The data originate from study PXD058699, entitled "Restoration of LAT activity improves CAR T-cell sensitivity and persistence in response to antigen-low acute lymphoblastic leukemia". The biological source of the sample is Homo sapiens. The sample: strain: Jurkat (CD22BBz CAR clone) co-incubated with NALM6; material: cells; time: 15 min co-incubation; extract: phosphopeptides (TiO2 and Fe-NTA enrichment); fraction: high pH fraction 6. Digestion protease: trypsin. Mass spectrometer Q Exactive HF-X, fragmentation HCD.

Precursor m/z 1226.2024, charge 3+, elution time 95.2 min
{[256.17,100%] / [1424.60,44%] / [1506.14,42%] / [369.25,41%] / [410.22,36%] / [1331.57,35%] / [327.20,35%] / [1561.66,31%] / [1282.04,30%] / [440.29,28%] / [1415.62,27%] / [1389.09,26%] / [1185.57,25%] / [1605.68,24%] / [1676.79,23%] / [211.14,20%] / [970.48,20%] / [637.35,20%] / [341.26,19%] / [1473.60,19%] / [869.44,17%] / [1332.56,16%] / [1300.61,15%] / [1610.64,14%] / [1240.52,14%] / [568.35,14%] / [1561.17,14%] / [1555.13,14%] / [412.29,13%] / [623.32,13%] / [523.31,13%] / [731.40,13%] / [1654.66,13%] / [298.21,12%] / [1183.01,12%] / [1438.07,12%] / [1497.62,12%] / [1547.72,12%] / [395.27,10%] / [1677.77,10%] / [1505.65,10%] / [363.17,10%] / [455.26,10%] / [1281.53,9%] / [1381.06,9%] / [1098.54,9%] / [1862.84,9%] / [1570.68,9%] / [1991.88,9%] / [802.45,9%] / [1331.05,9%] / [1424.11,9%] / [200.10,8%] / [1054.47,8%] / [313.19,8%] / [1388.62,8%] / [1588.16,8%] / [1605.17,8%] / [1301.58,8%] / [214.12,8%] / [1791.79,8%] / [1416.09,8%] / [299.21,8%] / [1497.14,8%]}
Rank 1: AALLAQYADVT(ph)DEEDEADEK(+4)DDSGATTMNIGSDK(+4) [99%]
Elemental formula: C146H223[2H]8N38O68PS
Explained intensity: 76%
Bonds covered: 24 of 33
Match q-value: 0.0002
Marked peaks: 200.10 AQ internal | 256.17 b3 | 298.21 ALL internal | 313.19 LAQ internal | 341.26 a4 | 363.17 AQY internal | 369.25 b4 | 410.22 y4 | 412.29 a5 | 440.29 b5 | 523.31 y5 | 568.35 b6 | 637.35 y6 | 731.40 b7 | 802.45 b8 | 869.44 y8 | 970.48 y9 | 1098.54 y11 | 1183.01 y22²⁺ | 1185.57 y12 | 1240.52 y23²⁺ | 1281.53 b23-NH3²⁺ | 1282.04 y24-H3PO4²⁺ | 1300.61 y13 | 1331.05 y24²⁺ | 1331.57 y25-H3PO4²⁺ | 1389.09 y26-H3PO4²⁺ | 1415.62 y14 | 1424.60 b13-NH3 | 1438.07 y26²⁺ | 1473.60 y27²⁺ | 1506.14 y28-H3PO4²⁺ | 1547.72 y15 | 1555.13 y28²⁺ | 1570.68 b14 | 1605.68 y30-H3PO4²⁺ | 1610.64 y29-NH3²⁺ | 1654.66 y30²⁺ | 1676.79 y16 | 1791.79 y17 | 1862.84 y18 | 1991.88 y19